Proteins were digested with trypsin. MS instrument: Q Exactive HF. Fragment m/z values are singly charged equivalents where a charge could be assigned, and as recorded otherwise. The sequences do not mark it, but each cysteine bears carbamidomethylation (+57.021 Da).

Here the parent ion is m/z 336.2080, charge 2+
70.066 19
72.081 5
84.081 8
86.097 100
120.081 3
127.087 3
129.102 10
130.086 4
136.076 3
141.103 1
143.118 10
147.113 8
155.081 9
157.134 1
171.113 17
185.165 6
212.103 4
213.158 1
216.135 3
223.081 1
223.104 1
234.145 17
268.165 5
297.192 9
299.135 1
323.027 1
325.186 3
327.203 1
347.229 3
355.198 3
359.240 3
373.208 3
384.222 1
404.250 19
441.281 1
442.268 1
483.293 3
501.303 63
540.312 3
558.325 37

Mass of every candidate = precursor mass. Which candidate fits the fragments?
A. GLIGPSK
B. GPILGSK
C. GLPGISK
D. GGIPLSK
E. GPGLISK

C; GLPGISK.

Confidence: 0.95
Fragment ions:
imm. L/I	86.097
y5	501.303
y4	404.250
imm. P	70.066
b2	171.113
y2	234.145
a2	143.118
y1-H2O	129.102
a4	297.192
internal PG	155.081
y1	147.113
imm. K-NH3	84.081
b3	268.165
y1-NH3	130.086
y3	347.229
y2-H2O	216.135
internal PG-CO	127.087
y5-H2O	483.293
b4	325.186
internal PGIS	355.198
precursor-H2O++	327.203